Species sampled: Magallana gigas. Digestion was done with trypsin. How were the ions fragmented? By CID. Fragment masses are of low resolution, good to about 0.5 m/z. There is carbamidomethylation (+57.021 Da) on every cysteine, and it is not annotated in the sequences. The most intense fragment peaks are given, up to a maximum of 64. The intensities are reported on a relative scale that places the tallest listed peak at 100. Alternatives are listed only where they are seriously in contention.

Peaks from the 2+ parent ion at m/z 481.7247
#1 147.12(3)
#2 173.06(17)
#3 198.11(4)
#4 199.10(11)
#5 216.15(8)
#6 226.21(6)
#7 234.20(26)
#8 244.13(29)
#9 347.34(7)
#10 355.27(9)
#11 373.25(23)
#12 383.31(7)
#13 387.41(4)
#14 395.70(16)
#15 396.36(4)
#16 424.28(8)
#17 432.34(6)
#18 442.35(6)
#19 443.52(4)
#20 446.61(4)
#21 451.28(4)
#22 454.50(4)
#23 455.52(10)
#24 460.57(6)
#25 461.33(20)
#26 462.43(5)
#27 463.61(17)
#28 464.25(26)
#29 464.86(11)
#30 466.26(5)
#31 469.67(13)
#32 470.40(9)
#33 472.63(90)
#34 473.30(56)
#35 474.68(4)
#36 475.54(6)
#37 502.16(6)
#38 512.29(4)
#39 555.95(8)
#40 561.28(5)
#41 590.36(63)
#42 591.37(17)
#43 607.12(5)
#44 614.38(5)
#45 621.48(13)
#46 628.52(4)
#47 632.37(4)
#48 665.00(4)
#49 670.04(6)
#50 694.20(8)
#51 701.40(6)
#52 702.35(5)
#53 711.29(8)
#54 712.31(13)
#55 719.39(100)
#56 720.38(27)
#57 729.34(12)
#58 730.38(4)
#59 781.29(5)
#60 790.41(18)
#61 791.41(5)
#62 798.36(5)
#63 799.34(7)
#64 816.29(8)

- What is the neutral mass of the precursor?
  First m/z − 1.00728, then × 2: 961.435 Da.

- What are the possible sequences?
  DGAEENLSK - 0.99

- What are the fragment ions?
  147.12 → y1
173.06 → b2
226.21 → b3-H2O
234.20 → y2
244.13 → b3
347.34 → y3
373.25 → b4
395.70 → y7 2+
424.28 → y8 2+
461.33 → y4
462.43 → y4 iso1
472.63 → p-H2O 2+
502.16 → b5
590.36 → y5
591.37 → y5 iso1
711.29 → b7-H2O
712.31 → b7-NH3
719.39 → y6
720.38 → y6 iso1
729.34 → b7
730.38 → b7 iso1
790.41 → y7
791.41 → y7 iso1
798.36 → b8-H2O
799.34 → b8-NH3
816.29 → b8